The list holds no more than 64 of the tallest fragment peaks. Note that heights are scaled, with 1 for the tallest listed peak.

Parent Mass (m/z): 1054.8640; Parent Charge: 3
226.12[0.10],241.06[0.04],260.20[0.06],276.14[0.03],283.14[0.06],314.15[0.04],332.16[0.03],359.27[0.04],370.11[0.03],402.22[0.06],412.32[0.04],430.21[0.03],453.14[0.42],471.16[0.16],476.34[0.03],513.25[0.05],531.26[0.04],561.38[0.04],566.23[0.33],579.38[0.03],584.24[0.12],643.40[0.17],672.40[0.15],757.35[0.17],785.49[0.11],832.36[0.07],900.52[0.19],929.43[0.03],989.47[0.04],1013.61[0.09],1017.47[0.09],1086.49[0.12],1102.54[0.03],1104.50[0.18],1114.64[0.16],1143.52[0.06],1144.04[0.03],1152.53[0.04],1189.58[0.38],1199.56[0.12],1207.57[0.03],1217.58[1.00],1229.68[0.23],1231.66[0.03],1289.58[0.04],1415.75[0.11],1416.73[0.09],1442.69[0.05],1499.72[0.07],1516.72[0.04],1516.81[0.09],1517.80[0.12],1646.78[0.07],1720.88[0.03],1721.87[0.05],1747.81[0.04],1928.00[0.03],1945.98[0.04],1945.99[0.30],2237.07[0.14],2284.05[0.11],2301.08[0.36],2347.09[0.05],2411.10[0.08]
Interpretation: DNIREEPYSLPQGFTWDTLDLGNAAVLK [almost certain]
Modifications: none
Chemical formula: C142H216N36O46
Calculated monoisotopic mass: 3161.5669 Da
Precursor error: +1.0 ppm
Backbone bonds with an ion: 16 of 27
Taxon: Danio rerio
Residues whose order the peaks leave open: D1-E6, P7-Y8, P11-Q12, G22-A25, L27-K28
Assigned peaks:
226.12 → int PQ
260.20 → y2
283.14 → int PQG
359.27 → y3
430.21 → int PQGF
531.26 → int PQGFT
672.40 → y7
757.35 → b6
785.49 → y8
900.52 → y9
989.47 → a8
1013.61 → y10
1017.47 → b8
1086.49 → b9-H2O
1104.50 → b9
1114.64 → y11
1189.58 → a10
1199.56 → b10-H2O
1217.58 → b10
1229.68 → y12
1415.75 → y13
1442.69 → b12
1499.72 → b13
1516.81 → y14
1646.78 → b14
1720.88 → y16
1721.87 → y16 isotope
1747.81 → b15
1928.00 → y18-H2O
1945.99 → y18

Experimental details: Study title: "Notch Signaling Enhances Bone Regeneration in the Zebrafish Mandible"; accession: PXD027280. The sample material stems from Danio rerio. Sample details: material: regenerating mandible tissue. Protein cleavage by trypsin. Source instrument: Q Exactive HF. Multiply charged fragments may be listed at their singly charged m/z, since the data were charge-deconvoluted.